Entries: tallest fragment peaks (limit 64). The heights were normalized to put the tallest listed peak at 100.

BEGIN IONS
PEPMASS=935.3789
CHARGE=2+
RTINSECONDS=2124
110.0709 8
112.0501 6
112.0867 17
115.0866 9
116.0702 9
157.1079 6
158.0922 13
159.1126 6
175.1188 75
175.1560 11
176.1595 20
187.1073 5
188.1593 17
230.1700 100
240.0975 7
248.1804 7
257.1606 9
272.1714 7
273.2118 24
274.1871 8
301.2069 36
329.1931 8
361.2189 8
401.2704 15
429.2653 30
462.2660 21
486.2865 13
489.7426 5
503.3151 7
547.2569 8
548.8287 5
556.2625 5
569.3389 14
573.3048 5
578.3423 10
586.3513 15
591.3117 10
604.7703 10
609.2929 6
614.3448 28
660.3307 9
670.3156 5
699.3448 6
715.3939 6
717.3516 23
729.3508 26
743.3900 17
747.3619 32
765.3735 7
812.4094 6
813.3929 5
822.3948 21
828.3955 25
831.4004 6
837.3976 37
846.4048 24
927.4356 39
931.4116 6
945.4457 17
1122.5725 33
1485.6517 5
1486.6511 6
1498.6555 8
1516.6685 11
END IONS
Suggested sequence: [TMT6plex]-AQGQES[Phospho]DSS[Phospho]ETSVR - 85%; alternatively [TMT6plex]-AQGQESDS[Phospho]S[Phospho]ETSVR - 10%
Modifications: a TMT 6/10/11-plex tag on the N-terminus, phosphorylation on S6 and phosphorylation on S9
Elemental formula: C64[13C]4H115N20[15N]O36P2
Calculated monoisotopic mass: 1868.7393 Da
Error: +2.1 ppm
Explained intensity: 54%
Source protein: Histone-lysine N-methyltransferase 2A (KMT2A, Q03164)
Protein's organism: Homo sapiens
Order taken from the database: S6-S9
Fragment ions, assuming the first: 230.17 is tag ion, 175.12 is y1, 927.44 is b7-H3PO4, 301.21 is b1, 747.36 is y7-H3PO4, 429.27 is b2, 614.34 is b4, 273.21 is a1, 462.27 is y4, 743.39 is b5, 112.09 is imm. R-NH3, 401.27 is a2, 586.35 is a4, 486.29 is b3, 158.09 is y1-NH3, 591.31 is y5, 257.16 is y2-NH3, 660.33 is y6-H3PO4, 274.19 is y2, 361.22 is y3, 715.39 is a5, 157.11 is y1-H2O, 812.41 is b6-H3PO4

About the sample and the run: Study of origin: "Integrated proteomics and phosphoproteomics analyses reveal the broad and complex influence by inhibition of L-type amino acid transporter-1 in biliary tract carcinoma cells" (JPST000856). This sample is of Homo sapiens origin. Sample details: strain: KKU-100; material: biliary tract cancer cells; extract: IMAC phosphopeptide enrichment. Digestion enzyme: trypsin. The spectra were recorded on Q Exactive.